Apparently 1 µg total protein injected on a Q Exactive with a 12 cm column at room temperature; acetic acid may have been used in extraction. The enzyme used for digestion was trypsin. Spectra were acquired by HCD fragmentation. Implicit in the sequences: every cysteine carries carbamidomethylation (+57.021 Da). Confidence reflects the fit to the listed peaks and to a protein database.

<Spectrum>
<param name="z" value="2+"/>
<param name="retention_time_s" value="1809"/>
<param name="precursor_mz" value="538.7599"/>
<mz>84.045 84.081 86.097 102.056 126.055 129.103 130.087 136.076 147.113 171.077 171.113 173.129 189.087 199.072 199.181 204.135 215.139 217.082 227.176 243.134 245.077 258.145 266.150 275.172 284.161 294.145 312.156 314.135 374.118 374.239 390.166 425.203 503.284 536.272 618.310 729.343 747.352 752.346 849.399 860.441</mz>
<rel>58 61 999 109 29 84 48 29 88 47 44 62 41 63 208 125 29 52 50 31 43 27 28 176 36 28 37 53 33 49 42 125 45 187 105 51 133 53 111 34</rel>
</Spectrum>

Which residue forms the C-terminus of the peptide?
It is lysine (K).

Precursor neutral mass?
Multiplying (m/z − 1.00728) by 2 gives a neutral mass of 1075.505 Da.

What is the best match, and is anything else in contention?
ESIEDEVAGK
Estimated confidence: almost certain, 99%

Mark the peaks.
y(1) 147.113
y(2) 204.135
y(3) 275.172
y(4) 374.239
y(5) 503.284
y(6) 618.310
y(7) 747.352
y(8) 860.441
b(2) 217.082
y(1)-H2O 129.103
y(1)-NH3 130.087
y(3)-NH3 258.145
y(7)-H2O 729.343
b(2)-H2O 199.072
b(3)-H2O 312.156
a(1) 102.056
a(2) 189.087
int VA 171.113
int IE-CO 215.139
int IE 243.134
int ED 245.077
int EDE 374.118
immonium E-H2O 84.045
immonium K-NH3 84.081
immonium L/I 86.097

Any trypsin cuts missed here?
There are none.

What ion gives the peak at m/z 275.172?
The annotation at m/z 275.172 is y(3), which stands for the last 3 residues (AGK), charge 1+.

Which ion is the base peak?
The peak at m/z 86.097 belongs to immonium L/I, i.e. the immonium ion of leucine or isoleucine.